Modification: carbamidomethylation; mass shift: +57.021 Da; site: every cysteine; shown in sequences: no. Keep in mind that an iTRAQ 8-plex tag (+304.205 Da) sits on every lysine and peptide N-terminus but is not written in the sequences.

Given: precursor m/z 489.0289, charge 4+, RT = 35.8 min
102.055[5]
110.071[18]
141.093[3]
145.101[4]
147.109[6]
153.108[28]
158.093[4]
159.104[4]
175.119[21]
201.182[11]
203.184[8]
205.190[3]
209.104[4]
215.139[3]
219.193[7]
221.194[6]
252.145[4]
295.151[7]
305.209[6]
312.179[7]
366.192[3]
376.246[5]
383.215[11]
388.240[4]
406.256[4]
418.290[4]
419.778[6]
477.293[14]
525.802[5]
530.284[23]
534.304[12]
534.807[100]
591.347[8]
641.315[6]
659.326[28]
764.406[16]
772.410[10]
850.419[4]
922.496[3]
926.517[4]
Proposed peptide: TKDDIIEFAHR - 99%
Mods: only the fixed ones
Chemical formula: C73[13C]14H141N23[15N]2O25
Cleavages seen: 10 of 10
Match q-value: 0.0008
Order not fixed by the main ion series: none
Peak assignments:
immonium E 102.055
immonium H 110.071
y1-NH3 158.093
y1 175.119
internal-AH 209.104
y2-NH3 295.151
y2 312.179
y3-NH3 366.192
y3 383.215
b1 406.256
b2 2+ 419.778
b3 2+ 477.293
b4-H2O 2+ 525.802
y4 530.284
b4 2+ 534.807
b5 2+ 591.347
y5-H2O 641.315
y5 659.326
y6 772.410

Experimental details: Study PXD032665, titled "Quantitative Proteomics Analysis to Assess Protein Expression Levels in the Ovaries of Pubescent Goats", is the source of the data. Material from Capra hircus was analysed. Sample details: strain: Anhui white goat; material: ovary; itraq mix: prepubertal and pubertal ovaries. For digestion, trypsin was used. The data come from Q Exactive HF.